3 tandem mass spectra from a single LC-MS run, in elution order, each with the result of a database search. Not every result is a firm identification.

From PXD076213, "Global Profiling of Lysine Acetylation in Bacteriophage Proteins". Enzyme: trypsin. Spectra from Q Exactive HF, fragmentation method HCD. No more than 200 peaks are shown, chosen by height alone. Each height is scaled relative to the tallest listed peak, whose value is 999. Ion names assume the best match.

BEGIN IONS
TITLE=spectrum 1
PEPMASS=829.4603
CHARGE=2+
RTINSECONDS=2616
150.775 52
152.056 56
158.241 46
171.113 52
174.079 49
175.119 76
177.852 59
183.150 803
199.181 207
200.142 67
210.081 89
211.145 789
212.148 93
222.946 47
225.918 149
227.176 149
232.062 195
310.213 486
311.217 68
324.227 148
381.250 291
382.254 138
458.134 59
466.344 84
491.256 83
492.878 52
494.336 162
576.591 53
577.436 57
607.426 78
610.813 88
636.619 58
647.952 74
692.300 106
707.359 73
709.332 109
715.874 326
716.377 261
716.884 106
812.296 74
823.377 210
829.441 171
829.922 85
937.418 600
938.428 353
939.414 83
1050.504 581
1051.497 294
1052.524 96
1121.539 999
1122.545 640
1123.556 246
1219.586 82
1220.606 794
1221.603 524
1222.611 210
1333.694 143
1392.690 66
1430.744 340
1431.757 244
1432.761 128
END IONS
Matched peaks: -
Sequence: unidentified
Measured neutral mass: 1656.906 Da

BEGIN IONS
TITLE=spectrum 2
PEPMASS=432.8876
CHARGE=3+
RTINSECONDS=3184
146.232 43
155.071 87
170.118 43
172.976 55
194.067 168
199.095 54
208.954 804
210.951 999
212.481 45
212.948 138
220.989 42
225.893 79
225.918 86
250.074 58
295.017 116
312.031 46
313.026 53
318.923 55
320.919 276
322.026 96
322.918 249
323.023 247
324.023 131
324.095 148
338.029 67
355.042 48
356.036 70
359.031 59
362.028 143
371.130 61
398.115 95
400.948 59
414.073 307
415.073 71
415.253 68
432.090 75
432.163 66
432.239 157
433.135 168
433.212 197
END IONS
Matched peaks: -
Sequence: unknown
Measured neutral mass: 1295.641 Da

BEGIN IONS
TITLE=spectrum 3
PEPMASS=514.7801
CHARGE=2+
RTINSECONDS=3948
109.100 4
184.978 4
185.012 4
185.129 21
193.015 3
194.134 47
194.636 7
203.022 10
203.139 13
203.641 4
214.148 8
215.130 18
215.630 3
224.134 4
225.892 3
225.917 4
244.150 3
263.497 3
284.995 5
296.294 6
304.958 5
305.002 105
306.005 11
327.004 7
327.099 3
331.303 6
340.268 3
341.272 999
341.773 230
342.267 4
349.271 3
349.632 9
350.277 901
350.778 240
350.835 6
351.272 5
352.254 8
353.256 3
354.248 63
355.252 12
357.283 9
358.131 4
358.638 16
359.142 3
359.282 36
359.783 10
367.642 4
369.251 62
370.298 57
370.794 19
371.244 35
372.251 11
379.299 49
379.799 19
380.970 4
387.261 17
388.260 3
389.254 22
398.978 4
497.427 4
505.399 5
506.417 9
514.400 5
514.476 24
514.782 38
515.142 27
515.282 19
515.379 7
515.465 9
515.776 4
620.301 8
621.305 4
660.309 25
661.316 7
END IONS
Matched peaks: -
Sequence: no confident match
Measured neutral mass: 1027.546 Da